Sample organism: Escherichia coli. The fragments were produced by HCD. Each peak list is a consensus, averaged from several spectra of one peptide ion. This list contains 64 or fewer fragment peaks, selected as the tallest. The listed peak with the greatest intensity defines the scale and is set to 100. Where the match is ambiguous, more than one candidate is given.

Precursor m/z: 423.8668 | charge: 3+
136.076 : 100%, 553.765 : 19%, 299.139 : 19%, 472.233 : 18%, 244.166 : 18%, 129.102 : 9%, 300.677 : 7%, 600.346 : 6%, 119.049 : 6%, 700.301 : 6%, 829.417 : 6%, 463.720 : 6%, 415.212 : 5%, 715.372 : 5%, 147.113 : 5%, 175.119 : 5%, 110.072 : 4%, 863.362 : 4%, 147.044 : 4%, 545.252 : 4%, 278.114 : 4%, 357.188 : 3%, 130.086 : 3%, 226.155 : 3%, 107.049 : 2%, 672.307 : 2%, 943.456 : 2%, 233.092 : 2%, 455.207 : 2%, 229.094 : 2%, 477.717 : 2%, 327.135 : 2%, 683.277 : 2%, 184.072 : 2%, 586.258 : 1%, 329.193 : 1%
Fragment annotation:
  129.102 y1-H2O+
  130.086 y1-NH3+
  136.076 Imm-Y
  147.113 y1+
  226.155 y2-H2O+
  229.094 int(NN)
  244.166 y2+
  278.114 int(YN)
  299.139 a2+
  300.677 y5++
  327.135 b2+
  357.188 int(ARE)
  415.212 y7++
  463.720 y8-NH3++
  472.233 y8++
  545.252 y9-NH3++
  553.765 y9++
  600.346 y5+
  715.372 y6+
  829.417 y7+
  943.456 y8+
Candidate peptides:
* YYNNDAREPK (prob. 99%)
Modifications: none
Calculated mass: 1268.5786 Da